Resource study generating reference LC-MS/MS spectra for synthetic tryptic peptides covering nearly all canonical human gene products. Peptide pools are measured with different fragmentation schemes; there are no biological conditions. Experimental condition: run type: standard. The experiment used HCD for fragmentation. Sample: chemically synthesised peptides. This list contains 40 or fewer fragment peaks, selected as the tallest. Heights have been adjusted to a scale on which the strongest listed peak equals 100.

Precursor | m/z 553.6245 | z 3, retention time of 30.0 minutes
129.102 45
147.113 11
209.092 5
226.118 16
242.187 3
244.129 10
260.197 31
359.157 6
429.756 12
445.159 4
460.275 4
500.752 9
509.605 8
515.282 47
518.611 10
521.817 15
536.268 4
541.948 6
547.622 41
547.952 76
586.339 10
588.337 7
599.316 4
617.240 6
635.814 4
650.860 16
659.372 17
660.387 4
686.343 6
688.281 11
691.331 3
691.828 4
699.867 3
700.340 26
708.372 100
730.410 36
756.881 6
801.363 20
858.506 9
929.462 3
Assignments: 147.113 -> y1 +K | 260.197 -> y2 +L | 460.275 -> y4 +AE | 588.337 -> y5 +Q | 659.372 -> y6 +A | 730.410 -> y7 +A | 858.506 -> y8 +K | 429.756 -> y8^2 | 521.817 -> y10^2 +AL | 586.339 -> y11^2 +E | 650.860 -> y12^2 +E | 708.372 -> y13^2 +D | 515.282 -> y14^3 +K | 244.129 -> b2 +DK | 359.157 -> b3 +D | 617.240 -> b5 +EE | 688.281 -> b6 +A | 801.363 -> b7 +L | 929.462 -> b8 +K | 500.752 -> b9^2 +A | 536.268 -> b10^2 +A | 635.814 -> b12^2 +QA | 700.340 -> b13^2 +E | 756.881 -> b14^2 +L | 129.102 -> y1-H2O | 242.187 -> y2-H2O | 699.867 -> y13-NH3^2 | 226.118 -> b2-H2O | 691.331 -> b13-H2O^2 | 691.828 -> b13-NH3^2 | 547.622 -> prec-H2O^3 | 547.952 -> prec-NH3^3 | 445.159 -> int. DEEA
Potential peptides:
1. DKDEEALKAAQAELK 99%
PTMs: none | Theoretical neutral mass: 1657.8523 Da | Mass error: -0.4 ppm | Matched intensity: 93% | Backbone bonds with an ion: 14 of 14